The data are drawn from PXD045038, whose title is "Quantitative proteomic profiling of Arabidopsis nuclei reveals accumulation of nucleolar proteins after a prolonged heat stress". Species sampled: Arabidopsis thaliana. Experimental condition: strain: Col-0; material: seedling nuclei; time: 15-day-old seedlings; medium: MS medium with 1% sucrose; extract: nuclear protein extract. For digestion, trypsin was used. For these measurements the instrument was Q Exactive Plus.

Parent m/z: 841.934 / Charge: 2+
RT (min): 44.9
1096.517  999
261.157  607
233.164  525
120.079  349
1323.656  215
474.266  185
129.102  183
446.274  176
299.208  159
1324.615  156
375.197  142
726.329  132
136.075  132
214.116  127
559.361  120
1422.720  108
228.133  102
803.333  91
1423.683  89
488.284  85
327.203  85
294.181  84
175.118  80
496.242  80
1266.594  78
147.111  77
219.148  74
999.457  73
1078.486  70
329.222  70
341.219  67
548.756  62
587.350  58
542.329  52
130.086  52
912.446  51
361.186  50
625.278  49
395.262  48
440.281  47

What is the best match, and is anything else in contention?
IFVGGLPSSVTESDFK (almost certain)

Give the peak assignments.
mz,ion
120.08,imm. F
129.10,y1-H2O
130.09,y1-NH3
147.11,y1
214.12,VGG internal
228.13,GGL internal
233.16,a2
261.16,b2
294.18,y2
327.20,VGGL internal
361.19,FVGG internal
446.27,a5
474.27,b5
496.24,y4
548.76,y10²⁺
559.36,a6
587.35,b6
625.28,y5
726.33,y6
912.45,y8
999.46,y9
1078.49,y10-H2O
1096.52,y10
1323.66,y13
1422.72,y14